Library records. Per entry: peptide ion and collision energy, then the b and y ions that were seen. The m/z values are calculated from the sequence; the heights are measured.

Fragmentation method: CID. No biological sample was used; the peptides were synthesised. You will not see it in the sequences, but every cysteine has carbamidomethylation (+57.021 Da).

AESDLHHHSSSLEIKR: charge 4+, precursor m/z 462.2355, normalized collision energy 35
139.438|1 y3+++
152.111|1 y2++
175.119|1 y1
182.452|1 y4+++
201.087|5 b2
208.653|5 y3++
220.146|1 y5+++
249.157|1 y6+++
264.121|1 b7+++
273.174|1 y4++
288.119|1 b3
303.214|1 y2
307.178|1 y8+++
327.148|1 b6++
329.716|1 y5++
352.865|2 y9+++
373.232|1 y6++
395.678|1 b7++
396.839|1 b11+++
398.551|4 y10+++
403.146|1 b4
416.298|2 y3
416.748|2 y7++
444.237|10 y11+++
477.548|1 b13+++
481.932|8 y12+++
507.723|1 b9++
515.243|1 b14+++
516.230|1 b5
520.274|7 y13+++
528.793|2 y9++
545.341|1 y4
549.285|100 y14+++
551.239|2 b10++
557.941|1 b15+++
592.299|11 y15+++
597.323|2 y10++
651.297|1 b12++
653.289|1 b6
658.425|1 y5
665.852|1 y11++
715.818|7 b13++
722.394|1 y12++
745.457|1 y6
772.360|1 b14++
779.908|1 y13++
790.348|1 b7
823.424|1 y14++
832.489|1 y7
836.408|1 b15++
919.521|1 y8
927.407|1 b8
1014.439|1 b9
1056.580|1 y9
1101.471|1 b10

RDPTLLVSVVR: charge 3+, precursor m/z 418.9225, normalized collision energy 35
136.571|1 b2++
175.119|2 y1
185.098|1 b3++
187.132|2 y3++
230.648|3 y4++
235.622|1 b4++
272.135|1 b2
274.187|17 y2
280.182|20 y5++
292.164|2 b5++
336.724|14 y6++
348.706|50 b6++
369.188|1 b3
373.256|21 y3
393.266|2 y7++
398.240|100 b7++
441.756|27 b8++
443.790|1 y8++
460.288|87 y4
470.236|4 b4
491.290|10 b9++
492.316|1 y9++
549.830|1 y10++
559.356|43 y5
583.320|38 b5
672.440|5 y6
696.404|36 b6
785.524|1 y7
795.472|2 b7
882.504|1 b8
886.572|1 y8
981.573|1 b9

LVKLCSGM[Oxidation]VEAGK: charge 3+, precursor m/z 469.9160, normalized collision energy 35
138.089|1 y3++
147.113|1 y1
171.131|1 b3++
204.134|1 y2
213.160|6 b2
252.145|1 y5++
275.171|3 y3
307.688|1 b5++
325.663|2 y6++
341.255|1 b3
351.204|1 b6++
354.173|1 y7++
379.715|1 b7++
397.689|3 y8++
404.214|5 y4
453.233|3 b8++
454.339|2 b4
477.705|1 y9++
503.282|9 y5
534.247|4 y10++
567.288|3 b10++
598.294|100 y11++
602.807|1 b11++
614.369|1 b5
631.318|1 b12++
647.828|22 y12++
650.318|3 y6
701.401|1 b6
707.339|2 y7
758.423|1 b7
794.371|2 y8
905.458|1 b8
954.402|1 y9
1004.527|1 b9
1067.486|1 y10
1133.569|1 b10

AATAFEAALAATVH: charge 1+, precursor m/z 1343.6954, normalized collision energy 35
427.230|3 y4
462.235|1 b5
498.267|9 y5
591.277|5 b6
611.351|8 y6
662.314|12 b7
682.388|5 y7
733.352|30 b8
753.425|9 y8
846.436|84 b9
882.468|5 y9
917.473|100 b10
988.510|50 b11
1029.536|5 y10
1089.557|13 b12
1100.573|7 y11
1188.626|3 b13
1201.621|5 y12
1272.658|1 y13

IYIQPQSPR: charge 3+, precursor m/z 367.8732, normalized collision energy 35
175.119|3 y1
244.135|1 y4++
272.172|3 y2
277.155|16 b2
292.661|12 y5++
356.690|100 y6++
359.204|19 y3
390.239|4 b3
413.233|8 y7++
487.262|1 y4
494.764|5 y8++
518.297|10 b4
584.315|2 y5
615.350|1 b5
743.409|1 b6

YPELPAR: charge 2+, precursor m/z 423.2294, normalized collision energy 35
175.119|1 y1
246.156|1 y2
261.123|10 b2
293.171|1 y5++
341.698|100 y6++
343.209|20 y3
390.166|6 b3
456.293|12 y4
503.250|7 b4
585.336|39 y5
600.303|1 b5
671.340|1 b6
682.388|11 y6

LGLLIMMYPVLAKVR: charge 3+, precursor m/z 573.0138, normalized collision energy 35
171.113|1 b2
175.119|1 y1
237.163|1 y4++
274.187|1 y2
284.197|11 b3
293.705|1 y5++
343.240|1 y6++
391.766|3 y7++
397.281|13 b4
402.282|1 y3
473.298|14 y8++
473.319|14 y4
510.365|14 b5
538.818|15 y9++
586.404|1 y5
604.338|57 y10++
641.405|5 b6
660.880|100 y11++
685.472|1 y6
717.422|27 y12++
722.427|1 b13++
771.961|1 b14++
772.446|3 b7
773.964|9 y13++
782.525|3 y7
802.475|18 y14++
935.509|1 b8
945.588|1 y8
1032.562|1 b9
1076.629|1 y9
1131.630|1 b10
1207.669|1 y10
1244.714|1 b11
1315.752|1 b12

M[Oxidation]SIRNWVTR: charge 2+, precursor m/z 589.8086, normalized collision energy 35
175.119|29 y1
235.075|8 b2
276.167|26 y2
281.161|1 y4++
338.182|26 y5++
348.159|14 b3
375.235|22 y3
402.695|8 b6++
416.233|7 y6++
452.229|21 b7++
472.775|15 y7++
502.753|21 b8++
504.260|30 b4
516.291|15 y8++
561.314|54 y4
618.303|15 b5
675.357|47 y5
804.382|28 b6
831.458|1 y6
903.451|87 b7
1004.498|100 b8
1031.574|3 y8

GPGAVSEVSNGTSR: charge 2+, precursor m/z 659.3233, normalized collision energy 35
212.103|2 b3
262.151|3 y2
283.140|14 b4
363.199|3 y3
382.208|29 b5
420.220|10 y4
425.207|1 y8++
469.241|6 b6
518.257|1 y10++
534.263|13 y5
553.775|1 y11++
582.286|1 y12++
598.283|9 b7
621.295|41 y6
630.813|7 y13++
697.352|14 b8
720.363|31 y7
784.384|4 b9
849.406|20 y8
898.427|3 b10
936.438|100 y9
955.448|1 b11
1035.506|36 y10
1056.496|1 b12
1106.544|2 y11
1143.528|1 b13
1163.565|5 y12

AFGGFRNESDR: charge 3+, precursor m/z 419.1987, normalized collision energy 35
175.119|1 y1
189.093|1 y3++
219.113|10 b2
276.134|1 b3
290.146|1 y2
310.635|1 y5++
318.666|1 b6++
333.156|1 b4
377.178|1 y3
388.686|1 y6++
440.209|1 b8++
462.220|1 y7++
480.224|1 b5
483.725|1 b9++
490.731|2 y8++
506.221|1 y4
519.242|100 y9++
541.239|1 b10++
592.776|2 y10++
620.263|1 y5
636.325|1 b6
750.368|1 b7
776.365|1 y6
923.433|1 y7
966.443|1 b9
980.454|1 y8

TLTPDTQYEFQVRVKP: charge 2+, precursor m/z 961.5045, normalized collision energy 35
316.187|1 b3
499.335|13 y4
583.322|2 y9++
598.404|8 y5
697.875|30 y11++
726.462|16 y6
790.391|15 b13++
803.915|100 y13++
839.925|11 b14++
854.439|59 y14++
873.531|40 y7
903.973|95 b15++
910.981|4 y15++
920.436|14 b8
1002.573|4 y8
1049.479|6 b9
1165.636|11 y9
1196.547|4 b10
1293.695|4 y10
1394.743|11 y11
1423.674|2 b12
1509.770|6 y12
1579.775|5 b13
1606.822|12 y13
1678.844|4 b14
1707.870|4 y14

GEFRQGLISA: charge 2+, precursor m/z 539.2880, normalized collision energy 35
177.087|31 y2
187.071|2 b2
290.171|13 y3
334.140|1 b3
338.164|1 b6++
372.722|1 y7++
394.706|7 b7++
403.255|2 y4
446.256|9 y8++
451.248|43 b8++
460.277|7 y5
490.241|9 b4
494.764|94 b9++
510.777|3 y9++
588.335|4 y6
618.299|7 b5
675.321|5 b6
744.436|4 y7
788.405|38 b7
891.505|4 y8
901.489|100 b8
988.521|1 b9

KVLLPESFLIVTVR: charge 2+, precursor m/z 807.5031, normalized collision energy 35
228.171|1 b2
274.187|1 y2
341.255|3 b3
375.235|2 y3
384.237|1 b7++
424.274|1 y7++
454.339|18 b4
474.303|3 y4
514.313|1 b9++
532.311|1 y9++
551.392|1 b5
580.837|7 y10++
587.388|3 y5
620.389|1 b11++
637.379|2 y11++
680.434|2 b6
693.921|1 y12++
700.472|3 y6
720.447|1 b13++
743.456|2 y13++
767.466|2 b7
847.540|3 y7
914.535|1 b8
934.572|5 y8
1027.619|1 b9
1063.615|2 y9
1140.703|2 b10
1160.667|100 y10
1239.771|2 b11
1273.751|10 y11
1340.819|1 b12
1386.836|10 y12
1439.887|1 b13
1485.904|2 y13